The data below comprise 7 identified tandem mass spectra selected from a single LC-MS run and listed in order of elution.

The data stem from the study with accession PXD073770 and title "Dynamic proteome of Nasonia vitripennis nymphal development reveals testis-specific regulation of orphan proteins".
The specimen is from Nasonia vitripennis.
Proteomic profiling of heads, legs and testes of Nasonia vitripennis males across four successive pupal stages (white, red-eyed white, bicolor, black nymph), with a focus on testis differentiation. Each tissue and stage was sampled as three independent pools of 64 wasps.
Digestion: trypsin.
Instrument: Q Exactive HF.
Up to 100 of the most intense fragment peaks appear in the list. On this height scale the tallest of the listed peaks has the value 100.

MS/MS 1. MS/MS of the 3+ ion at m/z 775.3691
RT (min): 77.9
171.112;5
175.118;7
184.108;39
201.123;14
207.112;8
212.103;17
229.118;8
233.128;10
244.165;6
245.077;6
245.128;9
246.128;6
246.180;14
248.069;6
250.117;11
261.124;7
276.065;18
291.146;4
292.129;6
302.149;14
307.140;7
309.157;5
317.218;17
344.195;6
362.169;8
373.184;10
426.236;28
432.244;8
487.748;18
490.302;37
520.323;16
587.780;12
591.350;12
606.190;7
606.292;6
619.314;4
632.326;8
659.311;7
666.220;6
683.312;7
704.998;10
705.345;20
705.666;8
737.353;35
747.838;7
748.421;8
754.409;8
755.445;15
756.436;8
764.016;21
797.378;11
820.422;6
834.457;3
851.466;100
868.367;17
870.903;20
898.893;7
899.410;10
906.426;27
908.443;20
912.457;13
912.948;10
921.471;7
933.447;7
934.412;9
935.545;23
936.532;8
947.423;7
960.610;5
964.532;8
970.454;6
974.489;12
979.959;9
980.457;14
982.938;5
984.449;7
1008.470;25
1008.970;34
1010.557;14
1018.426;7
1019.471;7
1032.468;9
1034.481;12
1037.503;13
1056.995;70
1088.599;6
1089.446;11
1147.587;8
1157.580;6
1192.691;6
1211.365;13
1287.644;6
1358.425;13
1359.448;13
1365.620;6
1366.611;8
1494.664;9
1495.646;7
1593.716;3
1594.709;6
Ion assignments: 246.180 is y2 +VK; 317.218 is y3 +A; 432.244 is y4 +D; 632.326 is y6 +AE; 974.489 is y9 +ARD; 487.748 is y9 2+; 1365.620 is y12 +FED; 683.312 is y12 2+; 1494.664 is y13 +E; 747.838 is y13 2+; 797.378 is y14 2+ +V; 870.903 is y15 2+ +F; 906.426 is y16 2+ +A; 979.959 is y17 2+ +F; 1008.470 is y18 2+ +G; 1056.995 is y19 2+ +P; 704.998 is y19 3+; 737.353 is y20 3+ +P; 212.103 is b2 +NP; 309.157 is b3 +P; 291.146 is b3-H2O; 292.129 is b3-NH3; 184.108 is a2; 302.149 is internal-PGF; 373.184 is internal-PGFA; 980.457 is y17 2+ isotope; 1008.970 is y18 2+ isotope; 1366.611 is y12 isotope
Peptide call: NPPGFAFVEFEDARDAEDAVK (prob. 99%)
Mods: none
Chemical formula: C104H150N26O35
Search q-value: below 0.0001
Measured neutral mass: 2323.085 Da
Likely co-fragmented peptide: DC[Carbamidomethyl]M[Oxidation]DKEDEDGFIPYTPFVK, charge 3, m/z 774.67; its peaks: 276.065 is b2; 490.302 is y4; 591.350 is y5; 666.220 is b5; 754.409 is y6; 851.466 is y7

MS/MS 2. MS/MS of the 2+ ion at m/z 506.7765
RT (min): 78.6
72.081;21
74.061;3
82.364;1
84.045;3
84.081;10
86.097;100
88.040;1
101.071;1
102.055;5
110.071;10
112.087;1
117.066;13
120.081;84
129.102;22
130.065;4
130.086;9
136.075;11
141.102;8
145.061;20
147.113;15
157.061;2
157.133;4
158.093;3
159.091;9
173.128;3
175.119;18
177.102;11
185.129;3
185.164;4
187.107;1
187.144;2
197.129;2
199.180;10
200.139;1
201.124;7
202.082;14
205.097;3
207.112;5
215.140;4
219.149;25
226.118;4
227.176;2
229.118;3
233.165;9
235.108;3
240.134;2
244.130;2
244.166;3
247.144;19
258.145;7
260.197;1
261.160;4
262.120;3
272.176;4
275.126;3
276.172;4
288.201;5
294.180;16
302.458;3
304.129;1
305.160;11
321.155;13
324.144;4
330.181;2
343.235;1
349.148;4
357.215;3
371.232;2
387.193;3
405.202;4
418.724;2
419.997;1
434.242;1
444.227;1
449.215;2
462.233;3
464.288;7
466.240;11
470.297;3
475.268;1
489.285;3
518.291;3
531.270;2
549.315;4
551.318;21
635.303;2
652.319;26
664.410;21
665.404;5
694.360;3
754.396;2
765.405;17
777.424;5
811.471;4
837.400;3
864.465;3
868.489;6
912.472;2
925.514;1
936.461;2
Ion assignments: 147.113 is y1 +K; 294.180 is y2 +F; 464.288 is y4 +GI; 551.318 is y5 +S; 811.471 is y7 +FL; 868.489 is y8 +G; 925.514 is y9 +G; 145.061 is b2 +SG; 202.082 is b3 +G; 349.148 is b4 +F; 462.233 is b5 +L; 129.102 is y1-H2O; 130.086 is y1-NH3; 276.172 is y2-H2O; 444.227 is b5-H2O; 117.066 is a2; 321.155 is a4; 434.242 is a5; 173.128 is internal-LS-CO; 177.102 is internal-GF-CO; 201.124 is internal-LS; 205.097 is internal-GF; 233.165 is internal-FL-CO; 240.134 is internal-LSG-H2O; 258.145 is internal-LSG; 261.160 is internal-FL; 262.120 is internal-GGF; 84.081 is immonium K-NH3; 86.097 is immonium L/I; 120.081 is immonium F
Peptide call: SGGFLSGIFK (prob. 99%)
Mods: none
Chemical formula: C48H73N11O13
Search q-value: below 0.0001
Measured neutral mass: 1011.538 Da

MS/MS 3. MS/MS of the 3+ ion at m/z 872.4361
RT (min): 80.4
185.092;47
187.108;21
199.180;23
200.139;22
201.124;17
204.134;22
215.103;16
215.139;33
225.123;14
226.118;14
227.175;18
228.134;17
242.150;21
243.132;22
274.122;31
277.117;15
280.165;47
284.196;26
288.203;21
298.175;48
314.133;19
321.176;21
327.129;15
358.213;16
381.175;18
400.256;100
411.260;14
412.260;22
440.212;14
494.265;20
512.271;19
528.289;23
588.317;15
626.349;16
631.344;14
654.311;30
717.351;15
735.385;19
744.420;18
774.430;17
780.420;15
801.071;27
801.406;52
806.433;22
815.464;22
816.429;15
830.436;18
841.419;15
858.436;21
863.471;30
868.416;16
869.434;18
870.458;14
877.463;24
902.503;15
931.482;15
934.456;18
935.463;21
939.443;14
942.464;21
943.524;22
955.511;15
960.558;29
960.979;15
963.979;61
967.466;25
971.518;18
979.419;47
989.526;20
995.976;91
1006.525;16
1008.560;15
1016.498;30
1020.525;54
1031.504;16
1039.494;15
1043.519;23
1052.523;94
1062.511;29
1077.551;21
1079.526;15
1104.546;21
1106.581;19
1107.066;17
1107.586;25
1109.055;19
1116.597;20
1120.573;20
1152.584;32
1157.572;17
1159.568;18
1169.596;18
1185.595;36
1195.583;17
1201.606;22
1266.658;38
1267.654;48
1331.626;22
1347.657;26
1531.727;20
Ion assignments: 321.176 is y3 +SSK; 654.311 is y6 +M[Oxidation]SV; 868.416 is y8 +VD; 1159.568 is y10 +KY; 1331.626 is y12 +GD; 1531.727 is y14 +SI; 967.466 is y18 2+; 995.976 is y19 2+ +G; 1052.523 is y20 2+ +I; 1109.055 is y21 2+ +I; 1152.584 is y22 2+ +S; 801.071 is y23 3+ +P; 215.103 is b2 +VD; 512.271 is b5 +PSI; 935.463 is y18-CH4SO 2+; 963.979 is y19-CH4SO 2+; 1020.525 is y20-CH4SO 2+; 1043.519 is y20-H2O 2+; 1120.573 is y22-CH4SO 2+; 381.175 is b4-H2O; 494.265 is b5-H2O; 1266.658 is b13-H2O; 187.108 is a2; 228.134 is internal-IGG; 280.165 is internal-PSI-H2O; 284.196 is internal-IIG; 298.175 is internal-PSI; 411.260 is internal-PSII; 801.406 is y23 3+ isotope; 1267.654 is b13-H2O isotope
Peptide call: VDPSIIGGM[Oxidation]VVSIGDKYVDM[Oxidation]SVSSK (prob. 99%)
Mods: oxidation on M9 and oxidation on M20
Chemical formula: C112H187N27O40S2
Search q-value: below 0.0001
Measured neutral mass: 2614.286 Da

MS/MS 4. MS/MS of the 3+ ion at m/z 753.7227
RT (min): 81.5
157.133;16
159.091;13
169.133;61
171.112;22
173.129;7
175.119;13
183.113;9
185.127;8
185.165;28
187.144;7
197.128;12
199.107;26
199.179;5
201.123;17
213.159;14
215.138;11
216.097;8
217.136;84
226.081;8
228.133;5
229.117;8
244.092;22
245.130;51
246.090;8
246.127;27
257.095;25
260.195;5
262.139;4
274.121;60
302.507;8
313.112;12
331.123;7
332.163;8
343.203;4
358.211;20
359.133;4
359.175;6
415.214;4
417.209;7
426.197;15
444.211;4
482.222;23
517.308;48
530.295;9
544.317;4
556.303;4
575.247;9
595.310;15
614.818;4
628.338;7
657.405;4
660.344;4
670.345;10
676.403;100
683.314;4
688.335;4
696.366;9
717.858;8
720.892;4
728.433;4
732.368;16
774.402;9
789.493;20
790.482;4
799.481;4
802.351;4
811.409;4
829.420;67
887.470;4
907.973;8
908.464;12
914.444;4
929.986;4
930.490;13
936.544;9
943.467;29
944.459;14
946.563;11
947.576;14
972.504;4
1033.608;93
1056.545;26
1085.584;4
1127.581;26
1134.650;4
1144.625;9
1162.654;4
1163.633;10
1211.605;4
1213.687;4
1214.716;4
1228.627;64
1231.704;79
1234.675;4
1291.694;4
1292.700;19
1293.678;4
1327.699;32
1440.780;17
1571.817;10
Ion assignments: 262.139 is y2 +DK; 482.222 is y4 +GY; 595.310 is y5 +I; 732.368 is y6 +H; 829.420 is y7 +P; 415.214 is y7 2+; 943.467 is y8 +N; 1056.545 is y9 +L; 1127.581 is y10 +A; 1228.627 is y11 +T; 614.818 is y11 2+; 1327.699 is y12 +V; 1440.780 is y13 +L; 720.892 is y13 2+; 1571.817 is y14 +M; 245.130 is b2 +IM; 359.175 is b3 +N; 575.247 is b5 +ES; 688.335 is b6 +L; 811.409 is y7-H2O; 1211.605 is y11-NH3; 802.351 is b7-NH3; 914.444 is b8-H2O; 217.136 is a2; 313.112 is internal-NES-H2O; 331.123 is internal-NES; 332.163 is internal-SLM; 444.211 is internal-NESL; 683.314 is internal-PHIGYD
Peptide call: IMNESLMLVTALNPHIGYDK (prob. 99%)
Mods: none
Chemical formula: C100H163N25O30S2
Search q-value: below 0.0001
Measured neutral mass: 2258.146 Da

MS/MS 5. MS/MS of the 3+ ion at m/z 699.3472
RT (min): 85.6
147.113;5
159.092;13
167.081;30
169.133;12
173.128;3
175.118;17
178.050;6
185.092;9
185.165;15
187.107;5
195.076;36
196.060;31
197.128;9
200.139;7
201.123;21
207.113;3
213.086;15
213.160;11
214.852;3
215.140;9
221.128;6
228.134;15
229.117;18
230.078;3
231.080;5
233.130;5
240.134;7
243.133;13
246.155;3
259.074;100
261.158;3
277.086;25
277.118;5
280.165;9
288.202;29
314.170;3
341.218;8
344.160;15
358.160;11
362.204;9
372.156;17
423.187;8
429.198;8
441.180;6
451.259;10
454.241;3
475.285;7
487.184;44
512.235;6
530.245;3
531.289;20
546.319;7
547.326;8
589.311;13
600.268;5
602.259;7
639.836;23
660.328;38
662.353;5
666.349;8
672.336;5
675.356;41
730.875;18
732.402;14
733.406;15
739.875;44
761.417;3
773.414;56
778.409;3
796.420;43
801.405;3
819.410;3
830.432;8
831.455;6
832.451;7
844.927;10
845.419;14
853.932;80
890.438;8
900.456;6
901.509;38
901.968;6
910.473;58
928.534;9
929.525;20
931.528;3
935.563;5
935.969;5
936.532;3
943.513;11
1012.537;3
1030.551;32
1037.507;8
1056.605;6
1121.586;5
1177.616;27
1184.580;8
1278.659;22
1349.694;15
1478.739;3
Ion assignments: 175.118 is y1 +R; 288.202 is y2 +L; 531.289 is y4 +NE; 660.328 is y5 +E; 773.414 is y6 +L; 901.509 is y7 +K; 451.259 is y7 2+; 1030.551 is y8 +E; 1177.616 is y9 +F; 589.311 is y9 2+; 1278.659 is y10 +T; 639.836 is y10 2+; 1349.694 is y11 +A; 675.356 is y11 2+; 1478.739 is y12 +E; 739.875 is y12 2+; 796.420 is y13 2+ +L; 853.932 is y14 2+ +D; 910.473 is y15 2+ +I; 277.086 is b2 +EM[Oxidation]; 1012.537 is y8-H2O; 666.349 is y11-H2O 2+; 730.875 is y12-H2O 2+; 844.927 is y14-H2O 2+; 845.419 is y14-NH3 2+; 901.968 is y15-NH3 2+; 213.086 is b2-CH4SO; 259.074 is b2-H2O; 372.156 is b3-H2O; 487.184 is b4-H2O; 600.268 is b5-H2O; 201.123 is internal-ID-CO; 215.140 is internal-LE-CO; 229.117 is internal-ID; 243.133 is internal-LE; 277.118 is internal-FE; 314.170 is internal-LEA; 358.160 is internal-DLE; 429.198 is internal-DLEA
Peptide call: EM[Oxidation]IDLEATFEKLENELR (prob. 99%)
Mods: oxidation on M2
Chemical formula: C90H146N22O33S
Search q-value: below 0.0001
Measured neutral mass: 2095.020 Da

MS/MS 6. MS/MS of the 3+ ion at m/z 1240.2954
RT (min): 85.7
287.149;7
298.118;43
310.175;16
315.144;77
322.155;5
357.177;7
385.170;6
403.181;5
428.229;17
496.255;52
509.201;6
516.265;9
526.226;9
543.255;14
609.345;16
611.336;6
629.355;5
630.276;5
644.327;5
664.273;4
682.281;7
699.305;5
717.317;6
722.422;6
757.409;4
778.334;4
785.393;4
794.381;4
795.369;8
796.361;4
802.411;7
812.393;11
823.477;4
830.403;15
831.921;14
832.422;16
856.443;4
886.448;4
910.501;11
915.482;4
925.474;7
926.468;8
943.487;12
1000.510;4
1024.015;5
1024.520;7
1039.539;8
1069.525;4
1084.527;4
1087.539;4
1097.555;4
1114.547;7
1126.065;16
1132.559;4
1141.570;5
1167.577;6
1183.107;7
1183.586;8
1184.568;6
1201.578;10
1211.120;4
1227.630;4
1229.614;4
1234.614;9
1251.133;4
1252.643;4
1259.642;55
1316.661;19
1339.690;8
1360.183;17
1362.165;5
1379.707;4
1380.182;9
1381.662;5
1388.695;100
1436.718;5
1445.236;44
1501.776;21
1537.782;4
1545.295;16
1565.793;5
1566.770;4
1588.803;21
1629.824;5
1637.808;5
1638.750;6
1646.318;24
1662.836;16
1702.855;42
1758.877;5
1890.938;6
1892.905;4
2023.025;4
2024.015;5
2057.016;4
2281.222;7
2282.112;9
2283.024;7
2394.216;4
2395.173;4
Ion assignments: 310.175 is y2 +YK; 496.255 is y3 +W; 609.345 is y4 +I; 722.422 is y5 +L; 823.477 is y6 +T; 910.501 is y7 +S; 1039.539 is y8 +E; 1252.643 is y10 +NV; 1339.690 is y11 +S; 1565.793 is y13 +PE; 1662.836 is y14 +P; 831.921 is y14 2+; 1890.938 is y16 +PM; 1024.015 is y17 2+ +R; 1097.555 is y18 2+ +F; 1211.120 is y21 2+ +GLG; 1259.642 is y22 2+ +P; 1316.661 is y23 2+ +N; 1360.183 is y24 2+ +S; 1388.695 is y25 2+ +G; 1445.236 is y26 2+ +I; 1501.776 is y27 2+ +L; 1545.295 is y28 2+ +S; 1588.803 is y29 2+ +S; 1646.318 is y30 2+ +D; 1702.855 is y31 2+ +L; 315.144 is b2 +WQ; 428.229 is b3 +L; 543.255 is b4 +D; 630.276 is b5 +S; 717.317 is b6 +S; 830.403 is b7 +L; 943.487 is b8 +I; 1000.510 is b9 +G; 1087.539 is b10 +S; 1201.578 is b11 +N; 2057.016 is b19; 1126.065 is b21 2+ +PP; 1251.133 is y22-NH3 2+; 1380.182 is y25-NH3 2+; 1436.718 is y26-NH3 2+; 1637.808 is y30-NH3 2+; 298.118 is b2-NH3; 526.226 is b4-NH3; 699.305 is b6-H2O; 812.393 is b7-H2O; 925.474 is b8-H2O; 926.468 is b8-NH3; 1069.525 is b10-H2O; 1183.586 is b11-H2O; 1184.568 is b11-NH3; 287.149 is a2; 802.411 is a7; 1234.614 is parent-NH3 3+; 357.177 is internal-QLD; 403.181 is internal-LDSS; 832.422 is y14 2+ isotope; 1024.520 is y17 2+ isotope
Peptide call: WQLDSSLIGSNPGLGFRPMPPESNVESTLIWYK (prob. 99%)
Mods: none
Chemical formula: C170H256N42O50S
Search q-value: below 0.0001
Measured neutral mass: 3717.864 Da

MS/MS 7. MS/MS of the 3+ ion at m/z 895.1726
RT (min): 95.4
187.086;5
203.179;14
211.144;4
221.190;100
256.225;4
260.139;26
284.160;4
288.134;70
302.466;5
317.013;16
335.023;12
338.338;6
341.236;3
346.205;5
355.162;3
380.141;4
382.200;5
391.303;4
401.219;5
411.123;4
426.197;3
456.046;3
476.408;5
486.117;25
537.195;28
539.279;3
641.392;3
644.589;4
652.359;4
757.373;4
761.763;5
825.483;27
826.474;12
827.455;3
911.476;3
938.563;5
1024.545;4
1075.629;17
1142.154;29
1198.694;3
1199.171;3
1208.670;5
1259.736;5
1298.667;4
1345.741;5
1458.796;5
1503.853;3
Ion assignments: 346.205 is y3 +AQK; 641.392 is y6 +PVV; 825.483 is y8 +PS; 938.563 is y9 +L; 1075.629 is y10 +H; 1259.736 is y12 +AI; 1503.853 is y14 +MI; 1142.154 is y22 2+; 761.763 is y22 3+; 1198.694 is y23 2+ +L; 288.134 is b2 +TW; 401.219 is b3 +L; 260.139 is a2; 284.160 is internal-SPV; 355.162 is internal-PAGE; 426.197 is internal-PAGEA; 539.279 is internal-PAGEAL
Peptide call: TWLPAGEALLQMIAIHLPSPVVAQK (prob. 90%)
Mods: none
Chemical formula: C125H203N31O32S
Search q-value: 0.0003
Measured neutral mass: 2682.496 Da